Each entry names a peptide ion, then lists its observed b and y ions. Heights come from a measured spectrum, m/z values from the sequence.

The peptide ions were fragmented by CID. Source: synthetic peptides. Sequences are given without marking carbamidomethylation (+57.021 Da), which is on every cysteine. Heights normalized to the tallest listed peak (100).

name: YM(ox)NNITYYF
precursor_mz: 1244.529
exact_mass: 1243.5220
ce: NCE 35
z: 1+
peaks:
- [1079.450, 100, "b8"]
- [916.387, 83, "b7"]
- [652.276, 53, "b5"]
- [753.324, 19, "b6"]
- [539.192, 9, "b4"]
- [425.149, 6, "b3"]
- [934.430, 4, "y7"]
- [593.261, 3, "y4"]
- [820.388, 3, "y6"]
- [492.213, 1, "y3"]
- [706.345, 1, "y5"]

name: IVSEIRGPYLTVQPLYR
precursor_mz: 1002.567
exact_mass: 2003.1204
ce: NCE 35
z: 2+
peaks:
- [788.454, 100, "y13^2"]
- [1306.715, 96, "y11"]
- [1456.816, 52, "b13"]
- [1249.694, 26, "y10"]
- [698.420, 23, "b6"]
- [876.494, 19, "y7"]
- [1830.016, 19, "b16"]
- [548.319, 17, "y4"]
- [1328.757, 16, "b12"]
- [989.578, 10, "y8"]
- [1128.641, 9, "b10"]
- [775.446, 8, "y6"]
- [676.378, 7, "y5"]
- [896.491, 7, "y15^2"]
- [1666.953, 7, "b15"]
- [731.912, 6, "y12^2"]
- [946.025, 6, "y16^2"]
- [1229.689, 6, "b11"]
- [755.441, 5, "b7"]
- [852.975, 5, "y14^2"]
- [915.512, 4, "b16^2"]
- [1015.557, 4, "b9"]
- [429.234, 3, "b4"]
- [542.318, 3, "b5"]
- [338.182, 2, "y2"]
- [625.351, 2, "y10^2"]
- [777.438, 2, "b14^2"]
- [833.980, 2, "b15^2"]
- [1152.641, 2, "y9"]
- [451.266, 1, "y3"]
- [615.348, 1, "b11^2"]
- [653.861, 1, "y11^2"]
- [728.912, 1, "b13^2"]

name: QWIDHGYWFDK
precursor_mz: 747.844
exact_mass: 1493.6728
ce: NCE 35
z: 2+
peaks:
- [952.431, 100, "y7"]
- [683.814, 75, "y10^2"]
- [815.372, 75, "y6"]
- [674.791, 50, "b10^2"]
- [1067.458, 50, "y8"]
- [1180.542, 50, "y9"]
- [476.719, 25, "y7^2"]
- [595.287, 25, "y4"]
- [1348.575, 25, "b10"]

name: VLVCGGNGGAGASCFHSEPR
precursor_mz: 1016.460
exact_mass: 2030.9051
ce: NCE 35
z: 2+
peaks:
- [910.384, 100, "y18^2"]
- [860.849, 97, "y17^2"]
- [1147.495, 72, "y10"]
- [1760.748, 59, "b18"]
- [1332.575, 52, "y13"]
- [625.305, 47, "y5"]
- [488.246, 44, "y4"]
- [1544.673, 39, "b16"]
- [1560.661, 35, "y16"]
- [772.374, 30, "y6"]
- [1275.553, 29, "y12"]
- [932.404, 28, "y7"]
- [1218.532, 25, "y11"]
- [1090.474, 22, "y9"]
- [966.926, 18, "y19^2"]
- [780.834, 16, "y16^2"]
- [1446.618, 16, "y14"]
- [1631.705, 14, "b17"]
- [1720.691, 14, "y17"]
- [1503.639, 13, "y15"]
- [401.214, 10, "y3"]
- [885.425, 9, "b10"]
- [700.345, 8, "b7"]
- [752.323, 8, "y15^2"]
- [1019.436, 7, "y8"]
- [1407.614, 6, "b15"]
- [1260.546, 4, "b14"]
- [472.259, 3, "b4"]
- [609.770, 3, "y11^2"]
- [757.366, 3, "b8"]
- [814.388, 3, "b9"]
- [1100.515, 3, "b13"]
- [1819.760, 3, "y18"]
- [529.280, 2, "b5"]
- [586.302, 2, "b6"]
- [880.878, 2, "b18^2"]
- [942.446, 2, "b11"]
- [1857.801, 2, "b19"]
- [638.280, 1, "y12^2"]

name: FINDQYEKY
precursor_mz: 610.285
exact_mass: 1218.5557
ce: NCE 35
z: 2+
peaks:
- [959.411, 100, "y7"]
- [910.394, 35, "b7"]
- [310.176, 28, "y2"]
- [1038.489, 21, "b8"]
- [261.160, 20, "b2"]
- [845.368, 18, "y6"]
- [602.282, 15, "y4"]
- [730.341, 11, "y5"]
- [490.230, 10, "b4"]
- [781.352, 10, "b6"]
- [375.203, 8, "b3"]
- [439.219, 8, "y3"]
- [519.748, 7, "b8^2"]
- [182.081, 5, "y1"]
- [480.209, 5, "y7^2"]
- [536.751, 5, "y8^2"]
- [618.288, 5, "b5"]
- [1072.495, 3, "y8"]

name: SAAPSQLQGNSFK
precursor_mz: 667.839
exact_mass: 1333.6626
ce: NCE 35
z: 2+
peaks:
- [553.285, 100, "y10^2"]
- [588.804, 38, "y11^2"]
- [1105.564, 9, "y10"]
- [552.278, 6, "y5"]
- [680.336, 4, "y6"]
- [793.420, 4, "y7"]
- [655.341, 3, "b7"]
- [783.400, 3, "b8"]
- [381.213, 2, "y3"]
- [230.114, 1, "b3"]
- [542.257, 1, "b6"]
- [921.479, 1, "y8"]
- [1008.511, 1, "y9"]

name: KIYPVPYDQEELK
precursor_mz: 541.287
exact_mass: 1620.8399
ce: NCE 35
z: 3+
peaks:
- [511.245, 100, "y8^2"]
- [601.371, 52, "b5"]
- [1021.484, 17, "y8"]
- [502.302, 16, "b4"]
- [761.368, 8, "y6"]
- [349.715, 7, "b6^2"]
- [301.189, 5, "b5^2"]
- [924.431, 5, "y7"]
- [405.250, 4, "b3"]
- [609.306, 3, "y10^2"]
- [738.374, 3, "b12^2"]
- [381.187, 2, "y6^2"]
- [518.282, 2, "y4"]
- [646.341, 2, "y5"]
- [681.832, 2, "b11^2"]
- [690.838, 2, "y11^2"]
- [251.655, 1, "b4^2"]
- [431.247, 1, "b7^2"]
- [552.790, 1, "b9^2"]
- [617.311, 1, "b10^2"]

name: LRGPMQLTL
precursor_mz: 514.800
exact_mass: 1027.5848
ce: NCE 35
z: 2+
peaks:
- [449.252, 100, "b8^2"]
- [796.450, 22, "b7"]
- [897.497, 14, "b8"]
- [233.150, 13, "y2"]
- [458.258, 13, "y8^2"]
- [474.292, 13, "y4"]
- [327.214, 12, "b3"]
- [683.366, 11, "b6"]
- [398.729, 9, "b7^2"]
- [759.407, 6, "y7"]
- [270.192, 4, "b2"]
- [346.234, 4, "y3"]
- [555.307, 4, "b5"]
- [342.187, 3, "b6^2"]
- [424.267, 2, "b4"]
- [702.385, 1, "y6"]

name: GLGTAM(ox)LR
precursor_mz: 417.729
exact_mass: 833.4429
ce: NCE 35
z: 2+
peaks:
- [664.345, 100, "y6"]
- [506.276, 35, "y4"]
- [171.113, 26, "b2"]
- [332.676, 25, "y6^2"]
- [329.182, 16, "b4"]
- [400.219, 15, "b5"]
- [607.323, 12, "y5"]
- [435.238, 11, "y3"]
- [288.203, 8, "y2"]
- [175.119, 5, "y1"]
- [228.134, 5, "b3"]
- [389.218, 4, "y7^2"]
- [660.339, 4, "b7"]
- [547.254, 3, "b6"]
- [304.165, 1, "y5^2"]

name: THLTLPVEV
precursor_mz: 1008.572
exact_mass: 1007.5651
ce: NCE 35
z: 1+
peaks:
- [566.330, 100, "b5"]
- [891.493, 47, "b8"]
- [443.250, 26, "y4"]
- [762.451, 20, "b7"]
- [556.334, 12, "y5"]
- [453.246, 9, "b4"]
- [770.466, 9, "y7"]
- [352.198, 8, "b3"]
- [657.382, 5, "y6"]
- [663.382, 2, "b6"]
- [907.525, 2, "y8"]

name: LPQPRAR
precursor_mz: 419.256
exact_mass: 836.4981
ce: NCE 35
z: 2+
peaks:
- [362.714, 100, "y6^2"]
- [499.310, 33, "y4"]
- [314.188, 15, "y5^2"]
- [175.119, 9, "y1"]
- [627.369, 9, "y5"]
- [402.257, 7, "y3"]
- [663.394, 7, "b6"]
- [296.682, 6, "b5^2"]
- [250.159, 5, "y4^2"]
- [332.200, 5, "b6^2"]
- [436.255, 5, "b4"]
- [211.144, 4, "b2"]
- [339.203, 4, "b3"]
- [246.156, 3, "y2"]
- [592.357, 3, "b5"]
- [724.421, 3, "y6"]

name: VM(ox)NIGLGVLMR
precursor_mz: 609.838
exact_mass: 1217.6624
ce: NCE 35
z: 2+
peaks:
- [745.439, 100, "y7"]
- [972.566, 48, "y9"]
- [575.333, 37, "y5"]
- [474.238, 33, "b4"]
- [419.243, 21, "y3"]
- [361.154, 15, "b3"]
- [247.111, 12, "b2"]
- [560.304, 11, "y10^2"]
- [688.417, 11, "y6"]
- [858.523, 11, "y8"]
- [644.344, 9, "b6"]
- [800.433, 9, "b8"]
- [306.159, 7, "y2"]
- [518.312, 6, "y4"]
- [913.518, 5, "b9"]
- [531.260, 4, "b5"]
- [1044.558, 4, "b10"]
- [701.365, 3, "b7"]
- [429.765, 2, "y8^2"]

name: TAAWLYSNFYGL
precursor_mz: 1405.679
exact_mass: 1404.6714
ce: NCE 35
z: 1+
peaks:
- [1054.499, 100, "b9"]
- [1217.563, 99, "b10"]
- [1274.584, 37, "b11"]
- [863.393, 27, "y7"]
- [976.477, 20, "y8"]
- [1162.557, 19, "y9"]
- [907.431, 11, "b8"]
- [706.356, 10, "b6"]
- [1233.594, 9, "y10"]
- [793.388, 6, "b7"]
- [700.330, 4, "y6"]
- [543.293, 3, "b5"]
- [613.298, 3, "y5"]
- [499.255, 2, "y4"]